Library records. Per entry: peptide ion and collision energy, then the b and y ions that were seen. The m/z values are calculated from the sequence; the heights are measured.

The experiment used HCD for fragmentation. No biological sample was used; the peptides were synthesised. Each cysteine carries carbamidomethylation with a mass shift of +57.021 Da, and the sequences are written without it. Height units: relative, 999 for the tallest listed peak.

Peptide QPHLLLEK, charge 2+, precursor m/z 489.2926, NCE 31
147.113	999	y1
226.119	26	b2
276.155	362	y2
376.737	730	y6 2+
389.239	279	y3
425.263	86	y7 2+
502.324	343	y4
615.408	294	y5
752.466	451	y6

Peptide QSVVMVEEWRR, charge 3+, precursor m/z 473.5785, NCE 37
175.119	999	y1
216.098	32	b2
259.153	222	y3 2+
315.166	40	b3
323.675	142	y4 2+
388.196	126	y5 2+
437.730	335	y6 2+
503.250	678	y7 2+
517.299	92	y3
552.785	662	y8 2+
602.319	272	y9 2+
645.835	147	y10 2+
646.342	154	y4
775.385	66	y5
874.453	69	y6
1005.493	51	y7

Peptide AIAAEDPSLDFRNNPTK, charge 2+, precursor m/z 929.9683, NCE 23
185.128	17	b2
256.166	139	b3
327.203	143	b4
345.213	145	y3
456.245	93	b5
571.272	773	b6
644.836	999	y11 2+
702.349	215	y12 2+
729.400	25	y6
755.357	26	b8
757.865	24	b14 2+
766.871	24	y13 2+
802.389	156	y14 2+
837.908	333	y15 2+
856.916	74	b16 2+
868.441	26	b9
876.469	391	y7
894.450	21	y16 2+
983.468	213	b10
1288.664	884	y11
1403.691	92	y12
1514.723	75	b14
1532.734	58	y13

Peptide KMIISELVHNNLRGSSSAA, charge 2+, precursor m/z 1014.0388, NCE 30
373.227	250	b3
486.311	222	b4
635.311	96	y7
702.385	205	b6
771.387	118	y15 2+
774.938	164	b13 2+
815.470	191	b7
827.929	122	y16 2+
862.438	156	y9
884.471	293	y17 2+
914.538	258	b8
949.991	136	y18 2+
969.515	276	b18 2+
976.481	453	y10
1051.597	188	b9
1113.540	999	y11
1212.608	396	y12
1325.692	186	y13
1541.767	98	y15

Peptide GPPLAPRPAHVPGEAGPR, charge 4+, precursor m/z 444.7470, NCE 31
155.081	240	b2
175.119	26	y1
252.134	18	b3
272.172	15	y2
329.193	48	y3
342.177	596	y7 2+
365.214	13	b11 3+
365.218	13	b4
391.711	22	y8 2+
400.230	147	y4
429.253	4	b9 2+
436.255	12	b5
460.241	6	y9 2+
483.265	4	b15 3+
497.783	47	b10 2+
529.273	74	y5
533.308	9	b6
541.302	75	y16 3+
544.286	9	y11 2+
547.317	13	b11 2+
573.653	5	y17 3+
586.294	254	y6
622.336	8	y12 2+
670.863	146	y13 2+
683.347	999	y7
706.381	270	y14 2+
762.923	162	y15 2+
782.416	31	y8
857.499	17	b9
994.558	11	b10
1087.564	9	y11

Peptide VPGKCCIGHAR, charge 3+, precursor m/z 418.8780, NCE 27
175.119	127	y1
197.128	28	b2
246.156	20	y2
383.215	57	y3
437.195	37	y7 2+
440.236	216	y4
501.242	86	y8 2+
529.753	427	y9 2+
553.320	25	y5
578.279	999	y10 2+
713.351	24	y6
873.382	115	y7

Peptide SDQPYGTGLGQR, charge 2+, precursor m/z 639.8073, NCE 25
175.119	69	y1
203.066	178	b2
303.178	23	y2
331.125	324	b3
360.199	145	y3
426.222	34	y8 2+
428.178	42	b4
473.283	40	y4
474.749	544	y9 2+
530.305	166	y5
538.778	124	y10 2+
591.241	31	b5
596.291	36	y11 2+
688.374	292	y7
749.310	33	b7
851.437	126	y8
948.490	999	y9

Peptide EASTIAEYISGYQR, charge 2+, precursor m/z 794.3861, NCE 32
175.119	95	y1
201.087	159	b2
288.119	44	b3
303.178	55	y2
389.167	72	b4
502.251	43	b5
523.262	192	y4
573.288	16	b6
610.294	432	y5
702.330	10	b7
723.378	286	y6
865.394	4	b8
886.442	436	y7
1015.484	431	y8
1086.521	999	y9
1199.605	182	y10
1300.653	66	y11
1387.685	56	y12

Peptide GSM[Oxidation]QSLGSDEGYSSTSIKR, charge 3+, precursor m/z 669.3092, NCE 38
145.061	48	b2
175.119	338	y1
252.169	17	y4 2+
292.096	79	b3
302.692	42	y5 2+
303.214	106	y2
346.208	37	y6 2+
389.725	85	y7 2+
416.298	68	y3
471.256	51	y8 2+
499.767	54	y9 2+
503.330	181	y4
507.187	26	b5
564.288	49	y10 2+
604.378	215	y5
621.802	38	y11 2+
665.318	44	y12 2+
691.410	442	y6
693.828	135	y13 2+
750.370	71	y14 2+
778.442	999	y7
793.886	40	y15 2+
941.505	246	y8
998.527	581	y9
1127.569	190	y10
1242.596	120	y11
1329.628	55	y12
1386.650	162	y13
1499.734	16	y14
1586.766	17	y15

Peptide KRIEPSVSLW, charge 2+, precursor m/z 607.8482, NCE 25
205.097	604	y1
285.203	9	b2
318.181	279	y2
356.211	9	b6 2+
398.287	8	b3
405.213	75	y3
405.745	59	b7 2+
449.261	416	b8 2+
504.282	13	y4
505.803	999	b9 2+
527.330	183	b4
591.314	6	y5
624.383	15	b5
688.366	91	y6
711.415	44	b6
810.483	313	b7
817.409	4	y7
897.515	356	b8
1010.599	599	b9
1086.594	8	y9